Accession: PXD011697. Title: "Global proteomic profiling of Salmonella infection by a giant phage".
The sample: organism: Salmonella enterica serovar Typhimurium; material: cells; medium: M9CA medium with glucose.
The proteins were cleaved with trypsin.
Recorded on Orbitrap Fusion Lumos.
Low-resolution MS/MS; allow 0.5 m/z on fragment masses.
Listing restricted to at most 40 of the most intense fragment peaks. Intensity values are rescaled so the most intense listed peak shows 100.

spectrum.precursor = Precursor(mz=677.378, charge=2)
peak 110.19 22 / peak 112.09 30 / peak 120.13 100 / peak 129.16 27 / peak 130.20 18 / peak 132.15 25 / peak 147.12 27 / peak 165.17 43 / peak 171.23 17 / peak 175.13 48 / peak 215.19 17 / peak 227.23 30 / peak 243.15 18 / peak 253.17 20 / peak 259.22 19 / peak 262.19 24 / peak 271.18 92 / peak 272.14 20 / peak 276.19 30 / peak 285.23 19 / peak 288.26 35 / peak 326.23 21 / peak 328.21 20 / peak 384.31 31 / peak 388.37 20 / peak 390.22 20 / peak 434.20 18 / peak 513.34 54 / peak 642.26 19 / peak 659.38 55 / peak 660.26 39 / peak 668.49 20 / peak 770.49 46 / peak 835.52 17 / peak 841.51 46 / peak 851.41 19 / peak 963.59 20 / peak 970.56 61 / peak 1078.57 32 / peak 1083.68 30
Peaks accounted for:
| m/z | ion |
|---|---|
| 271.18 | b2 |
| 970.56 | y9 |
| 513.34 | y4 or b4 |
| 175.13 | y1 |
| 770.49 | y7 |
| 841.51 | y8 |
| 384.31 | b3 |
| 1083.68 | y10 |
| 253.17 | b2-18 |
| 668.49 | p-18^2+ |
| 285.23 | y2-18 |
| 243.15 | a2 |
Best hit: [Formyl]-NKIEAGTVPLQR (toss-up, 45%) / NK[Formyl]IEAGTVPLQR (toss-up, 45%)
Same sequence; the site is what is uncertain.
Observed mass: 1352.741 Da